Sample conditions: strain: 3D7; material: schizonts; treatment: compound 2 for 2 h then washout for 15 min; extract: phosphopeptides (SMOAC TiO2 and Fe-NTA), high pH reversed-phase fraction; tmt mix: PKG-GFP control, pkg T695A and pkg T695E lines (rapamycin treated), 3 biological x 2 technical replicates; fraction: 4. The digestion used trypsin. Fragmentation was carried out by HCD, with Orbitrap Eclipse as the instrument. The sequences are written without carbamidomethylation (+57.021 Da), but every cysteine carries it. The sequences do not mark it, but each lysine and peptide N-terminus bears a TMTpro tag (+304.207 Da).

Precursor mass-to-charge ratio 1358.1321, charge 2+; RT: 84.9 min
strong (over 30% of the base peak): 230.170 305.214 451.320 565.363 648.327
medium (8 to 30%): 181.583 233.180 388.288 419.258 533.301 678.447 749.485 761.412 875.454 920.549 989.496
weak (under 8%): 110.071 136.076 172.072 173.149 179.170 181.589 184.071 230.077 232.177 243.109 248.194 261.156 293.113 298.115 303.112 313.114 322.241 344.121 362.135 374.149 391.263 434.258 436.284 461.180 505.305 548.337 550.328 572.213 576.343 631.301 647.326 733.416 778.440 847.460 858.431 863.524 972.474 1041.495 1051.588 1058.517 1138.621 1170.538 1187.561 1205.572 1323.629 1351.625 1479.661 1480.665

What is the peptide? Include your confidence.
- NNDINNS[Phospho]EYESMGNAINK, 85%
- NNDINNSEY[Phospho]ESMGNAINK, 10%

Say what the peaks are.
{"y1 +K": 451.320, "y2 +N": 565.363, "y3 +I": 678.447, "y4 +A": 749.485, "y5 +N": 863.524, "y6 +G": 920.549, "y7 +M": 1051.588, "y8 +S": 1138.621, "b1 +N": 419.258, "b2 +N": 533.301, "b3 +D": 648.327, "b4 +I": 761.412, "b5 +N": 875.454, "b6 +N": 989.496, "y2-NH3": 548.337, "b3-NH3": 631.301, "b5-NH3": 858.431, "b6-NH3": 972.474, "b7-H3PO4": 1058.517, "b8-H3PO4": 1187.561, "b10-H3PO4": 1479.661, "a1": 391.263, "a2": 505.305, "a4": 733.416, "a5": 847.460, "int GN": 172.072, "int ND": 230.077, "int GNA": 243.109, "int EY": 293.113, "int MGN": 303.112, "int MGNA": 374.149, "immonium Y": 136.076, "whole tag": 305.214, "b10-H3PO4 isotope": 1480.665}